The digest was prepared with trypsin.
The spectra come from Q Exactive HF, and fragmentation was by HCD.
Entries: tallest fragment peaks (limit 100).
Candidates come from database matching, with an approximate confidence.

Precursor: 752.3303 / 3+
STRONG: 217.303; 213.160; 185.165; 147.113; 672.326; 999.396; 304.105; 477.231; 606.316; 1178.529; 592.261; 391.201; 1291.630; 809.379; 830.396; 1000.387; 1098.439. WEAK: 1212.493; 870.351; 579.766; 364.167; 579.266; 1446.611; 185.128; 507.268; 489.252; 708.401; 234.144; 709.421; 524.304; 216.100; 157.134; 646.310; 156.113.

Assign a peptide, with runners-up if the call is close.
  RMVNNGHSFNVEYDDSQDK [confident]

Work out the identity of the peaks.
y1 (147.11), b6 (672.33), y8 (999.40), y4 (477.23), y5 (592.26), b7 (809.38), y9 (1098.44), y10 (1212.49), y7 (870.35), b10²⁺+i (579.77), b10²⁺ (579.27), y12 (1446.61)

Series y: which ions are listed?
y1, y4, y5, y7, y8, y9, y10 and y12.

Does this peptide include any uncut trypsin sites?
Count: 1. Location: after R1.